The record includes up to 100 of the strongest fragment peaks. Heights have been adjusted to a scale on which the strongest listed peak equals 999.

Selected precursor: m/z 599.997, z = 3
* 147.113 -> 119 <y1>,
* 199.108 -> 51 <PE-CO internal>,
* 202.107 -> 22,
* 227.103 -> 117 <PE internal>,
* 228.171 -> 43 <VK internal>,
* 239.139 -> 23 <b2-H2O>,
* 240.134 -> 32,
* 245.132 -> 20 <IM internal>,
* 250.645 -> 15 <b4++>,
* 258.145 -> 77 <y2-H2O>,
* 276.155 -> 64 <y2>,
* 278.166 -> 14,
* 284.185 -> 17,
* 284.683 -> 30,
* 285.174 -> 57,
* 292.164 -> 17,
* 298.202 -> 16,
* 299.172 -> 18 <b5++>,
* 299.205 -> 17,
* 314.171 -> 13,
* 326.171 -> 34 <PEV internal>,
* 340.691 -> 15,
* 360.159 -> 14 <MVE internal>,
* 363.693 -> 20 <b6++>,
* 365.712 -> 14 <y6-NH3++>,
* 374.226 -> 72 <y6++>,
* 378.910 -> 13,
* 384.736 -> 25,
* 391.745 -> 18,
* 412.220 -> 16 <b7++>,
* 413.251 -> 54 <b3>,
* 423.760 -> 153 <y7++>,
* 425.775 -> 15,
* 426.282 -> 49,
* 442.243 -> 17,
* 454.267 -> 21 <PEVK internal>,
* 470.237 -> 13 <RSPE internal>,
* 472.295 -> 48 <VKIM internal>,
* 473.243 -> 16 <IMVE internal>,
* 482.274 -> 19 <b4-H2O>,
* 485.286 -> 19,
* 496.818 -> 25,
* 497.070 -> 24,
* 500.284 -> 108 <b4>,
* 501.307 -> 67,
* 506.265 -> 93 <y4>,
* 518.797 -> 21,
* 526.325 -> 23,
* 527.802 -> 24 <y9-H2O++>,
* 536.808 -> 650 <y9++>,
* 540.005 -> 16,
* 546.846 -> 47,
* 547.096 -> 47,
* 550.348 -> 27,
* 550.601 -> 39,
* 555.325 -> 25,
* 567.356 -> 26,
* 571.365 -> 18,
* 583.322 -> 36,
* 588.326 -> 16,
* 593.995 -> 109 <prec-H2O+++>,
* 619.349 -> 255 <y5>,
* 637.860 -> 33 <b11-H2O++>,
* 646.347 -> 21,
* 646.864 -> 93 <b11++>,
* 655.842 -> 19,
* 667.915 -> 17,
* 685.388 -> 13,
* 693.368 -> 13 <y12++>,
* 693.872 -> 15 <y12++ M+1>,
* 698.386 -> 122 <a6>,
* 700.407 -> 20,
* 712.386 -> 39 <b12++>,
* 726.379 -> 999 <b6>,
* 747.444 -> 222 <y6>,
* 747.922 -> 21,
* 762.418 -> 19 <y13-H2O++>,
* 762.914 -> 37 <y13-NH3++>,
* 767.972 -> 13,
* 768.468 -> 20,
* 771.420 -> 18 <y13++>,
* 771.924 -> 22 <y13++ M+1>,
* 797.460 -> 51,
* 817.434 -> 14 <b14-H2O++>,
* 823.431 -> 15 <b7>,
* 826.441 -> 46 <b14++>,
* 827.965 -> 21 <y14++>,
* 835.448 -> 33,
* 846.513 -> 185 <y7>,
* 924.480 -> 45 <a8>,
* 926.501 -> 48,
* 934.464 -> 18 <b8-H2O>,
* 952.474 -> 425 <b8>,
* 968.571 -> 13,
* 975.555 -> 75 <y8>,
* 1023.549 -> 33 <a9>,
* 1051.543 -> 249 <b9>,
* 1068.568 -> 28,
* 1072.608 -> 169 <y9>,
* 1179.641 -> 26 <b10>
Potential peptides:
1. [+42.0106]-TIRSPEPEVKIMVEK - 99%
PTMs: acetylation on the N-terminus
Chemical formula: C79H136N20O25S
Share of listed intensity explained: 82%
Backbone bonds with an ion: 14 of 14
Protein match: Photosystem I P700 chlorophyll a apoprotein A1 (psaA, Q8MFA3)
Location: 2-16
Residues whose order the peaks leave open: none

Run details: The sample was taken from Physcomitrium patens. The peptides under study were measured in the absence of a protease digestion step. Instrument: Q Exactive HF; fragmentation: HCD.